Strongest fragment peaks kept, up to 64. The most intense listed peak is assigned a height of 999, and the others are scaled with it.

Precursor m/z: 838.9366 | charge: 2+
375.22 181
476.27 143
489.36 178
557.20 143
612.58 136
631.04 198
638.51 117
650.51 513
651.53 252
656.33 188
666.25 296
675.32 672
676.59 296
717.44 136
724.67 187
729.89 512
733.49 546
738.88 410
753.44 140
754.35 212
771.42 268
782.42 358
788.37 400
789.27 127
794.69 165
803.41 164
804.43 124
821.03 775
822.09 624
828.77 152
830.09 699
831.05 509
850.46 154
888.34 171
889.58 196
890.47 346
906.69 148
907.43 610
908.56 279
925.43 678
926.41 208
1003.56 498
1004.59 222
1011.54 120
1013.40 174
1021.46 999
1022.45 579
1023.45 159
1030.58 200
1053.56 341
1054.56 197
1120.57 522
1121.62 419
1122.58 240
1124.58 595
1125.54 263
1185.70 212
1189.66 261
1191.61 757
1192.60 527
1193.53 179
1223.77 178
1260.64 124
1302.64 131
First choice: LGDSIAVNGTC(cam)LTVTR - 0.99
Explained intensity: 33%
Organism: Ceratopteris richardii
Neutral mass: 1675.859 Da
Ion assignments: [(375.22, "y3"), (476.27, "y4"), (557.20, "b6"), (656.33, "b7"), (753.44, "b8-NH3"), (782.42, "y15 2+"), (830.09, "precursor-H2O 2+"), (850.46, "y7"), (907.43, "y8"), (908.56, "y8 M+1"), (1021.46, "y9"), (1022.45, "y9 M+1"), (1120.57, "y10"), (1121.62, "y10 M+1"), (1191.61, "y11"), (1192.60, "y11 M+1"), (1302.64, "b13")]

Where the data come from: The sample was taken from Ceratopteris richardii. The sample: run type: fraction series; material: frond extract; extract: native extract, size exclusion chromatography. The digest was prepared with trypsin. The data come from Orbitrap Fusion. Fragment masses are of low resolution, good to about 0.5 m/z.